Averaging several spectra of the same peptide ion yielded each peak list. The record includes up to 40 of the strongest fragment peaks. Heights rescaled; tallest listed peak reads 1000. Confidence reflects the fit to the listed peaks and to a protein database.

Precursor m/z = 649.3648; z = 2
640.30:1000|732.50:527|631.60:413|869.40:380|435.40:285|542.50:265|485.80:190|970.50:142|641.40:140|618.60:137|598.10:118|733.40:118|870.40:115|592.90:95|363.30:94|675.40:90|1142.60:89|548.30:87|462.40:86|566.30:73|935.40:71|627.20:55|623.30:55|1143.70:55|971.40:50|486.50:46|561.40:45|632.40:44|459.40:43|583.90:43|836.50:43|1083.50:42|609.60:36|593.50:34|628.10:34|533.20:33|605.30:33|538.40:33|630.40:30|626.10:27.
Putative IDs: {"LTLTHGNVVSTR": 0.99}
PTMs: none
Molecular formula: C55H96N18O18
Backbone bonds with an ion: 9 of 11
Protein: Fatty acid-binding protein, heart (Fabp3, P07483)
Taxon: Rattus norvegicus
Order not shown by the fragments: S10-R12
Interpreted peaks:
* 363.30 = y3
* 435.40 = y8^2+
* 462.40 = y4
* 485.80 = y9^2+
* 538.40 = a5
* 542.50 = y10^2+
* 548.30 = b5-H2O
* 561.40 = y5
* 566.30 = b5
* 592.90 = y11^2+
* 605.30 = b6-H2O
* 623.30 = b6
* 640.30 = parent-H2O^2+
* 675.40 = y6
* 732.50 = y7
* 733.40 = y7 M+1
* 836.50 = b8
* 869.40 = y8
* 870.40 = y8 M+1
* 935.40 = b9
* 970.50 = y9
* 971.40 = y9 M+1
* 1083.50 = y10

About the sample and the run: Biological source: Rattus norvegicus. Fragmentation was carried out by CID. The fragment scans are low resolution (about ±0.5 m/z).